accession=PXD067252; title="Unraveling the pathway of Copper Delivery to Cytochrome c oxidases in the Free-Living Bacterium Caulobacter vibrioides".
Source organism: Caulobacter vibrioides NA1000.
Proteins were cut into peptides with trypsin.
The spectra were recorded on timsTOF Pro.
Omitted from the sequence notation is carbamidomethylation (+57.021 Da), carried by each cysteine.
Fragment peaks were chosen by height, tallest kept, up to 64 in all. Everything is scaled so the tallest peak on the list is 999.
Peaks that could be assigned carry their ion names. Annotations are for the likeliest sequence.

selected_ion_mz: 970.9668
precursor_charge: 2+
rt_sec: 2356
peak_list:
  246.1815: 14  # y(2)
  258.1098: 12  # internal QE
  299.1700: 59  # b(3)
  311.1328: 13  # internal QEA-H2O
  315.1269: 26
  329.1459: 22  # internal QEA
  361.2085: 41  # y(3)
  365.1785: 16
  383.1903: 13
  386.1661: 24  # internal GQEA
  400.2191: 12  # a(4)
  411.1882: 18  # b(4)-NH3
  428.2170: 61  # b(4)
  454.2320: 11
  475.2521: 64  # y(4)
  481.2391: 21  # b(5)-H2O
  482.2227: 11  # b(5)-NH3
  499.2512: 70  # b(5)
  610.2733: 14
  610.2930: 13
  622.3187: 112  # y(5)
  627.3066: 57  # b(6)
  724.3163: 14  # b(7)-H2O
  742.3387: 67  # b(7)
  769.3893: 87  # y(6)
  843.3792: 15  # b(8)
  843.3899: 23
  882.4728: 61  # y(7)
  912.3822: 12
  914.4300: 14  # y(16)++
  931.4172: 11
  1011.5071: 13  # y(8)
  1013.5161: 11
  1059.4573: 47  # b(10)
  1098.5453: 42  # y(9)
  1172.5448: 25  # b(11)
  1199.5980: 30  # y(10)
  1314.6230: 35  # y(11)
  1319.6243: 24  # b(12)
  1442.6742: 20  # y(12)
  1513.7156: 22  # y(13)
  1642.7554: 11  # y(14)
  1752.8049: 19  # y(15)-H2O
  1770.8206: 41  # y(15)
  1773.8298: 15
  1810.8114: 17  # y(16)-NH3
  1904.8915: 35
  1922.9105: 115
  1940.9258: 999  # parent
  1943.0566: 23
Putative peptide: LGQEAQDTSELFFNDVK
Probability correct: 0.99
Mods: none | Molecular formula: C85H129N21O31 | Calculated mass: 1939.9163 Da | Precursor mass error: +1.4 ppm | Explained intensity: 87% | Backbone bonds with an ion: 15 of 16 | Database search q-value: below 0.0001 | Source protein: Acyl-[acyl-carrier-protein] dehydrogenase MbtN (CCNA_00077, A0A0H3C2N9)